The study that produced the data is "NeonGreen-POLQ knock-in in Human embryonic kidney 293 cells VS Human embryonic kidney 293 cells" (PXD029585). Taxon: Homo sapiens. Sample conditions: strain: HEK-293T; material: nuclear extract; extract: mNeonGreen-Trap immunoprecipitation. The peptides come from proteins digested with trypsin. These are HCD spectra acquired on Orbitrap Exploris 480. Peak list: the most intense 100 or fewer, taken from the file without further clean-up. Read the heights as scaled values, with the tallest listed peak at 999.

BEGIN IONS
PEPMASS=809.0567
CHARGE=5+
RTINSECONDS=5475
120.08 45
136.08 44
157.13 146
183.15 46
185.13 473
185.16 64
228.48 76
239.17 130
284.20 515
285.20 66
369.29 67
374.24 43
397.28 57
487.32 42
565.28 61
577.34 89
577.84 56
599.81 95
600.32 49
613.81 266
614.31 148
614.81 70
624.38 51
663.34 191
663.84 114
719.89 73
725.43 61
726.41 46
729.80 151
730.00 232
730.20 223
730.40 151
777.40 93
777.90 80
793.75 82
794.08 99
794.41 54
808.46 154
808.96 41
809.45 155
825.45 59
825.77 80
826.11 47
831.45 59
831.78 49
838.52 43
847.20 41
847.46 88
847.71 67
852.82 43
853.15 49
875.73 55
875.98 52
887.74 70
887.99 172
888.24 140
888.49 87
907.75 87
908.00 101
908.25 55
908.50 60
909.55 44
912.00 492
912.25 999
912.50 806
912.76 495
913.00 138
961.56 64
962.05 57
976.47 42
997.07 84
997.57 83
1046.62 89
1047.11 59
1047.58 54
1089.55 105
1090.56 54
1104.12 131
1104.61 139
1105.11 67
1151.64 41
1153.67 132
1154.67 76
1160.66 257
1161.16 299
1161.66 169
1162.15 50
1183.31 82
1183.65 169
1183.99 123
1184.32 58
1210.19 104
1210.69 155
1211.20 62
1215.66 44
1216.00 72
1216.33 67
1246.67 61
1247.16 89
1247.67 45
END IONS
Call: LAVLPPELAHTTELHVLDVAGNRLQSLPFALTHLNLK
Reliability: almost certain
Could also be: none in contention
Elemental formula: C185H302N50O51 | Monoisotopic mass: 4040.2575 Da | Precursor error: -2.6 ppm | Explained intensity: 34% | Cleavages seen: 18 of 36 | Precursor neutral mass: 4040.247 Da | Order not fixed by the main ion series: L1-A2, P6-L14, D18-V19, N22-L27, P28-F29, N35-K37
Peak labels: 284.20 is b3, 185.13 is b2, 1161.16 is y21++ M+1, 1160.66 is y21++, 1161.66 is y21++ M+2, 1183.65 is y32+++ M+1, 1210.69 is y22++ M+1, 157.13 is a2, 1153.67 is y10, 1104.12 is y20++, 1183.99 is y32+++ M+2, 1210.19 is y22++, 577.34 is y10++, 997.07 is y18++, 997.57 is y18++ M+1, 1183.31 is y32+++, 1154.67 is y10 M+1, 1216.00 is y33+++ M+1, 1216.33 is y33+++ M+2, 369.29 is a4, 285.20 is b3 M+1, 961.56 is y17++, 725.43 is y6, 1184.32 is y32+++ M+3, 397.28 is b4, 962.05 is y17++ M+1, 577.84 is y10++ M+1, 624.38 is y5, 853.15 is y23+++ M+1, 726.41 is b21+++, 120.08 is imm. F, 909.55 is y8, 1215.66 is y33+++, 374.24 is y3, 838.52 is y7, 852.82 is y23+++, 487.32 is y4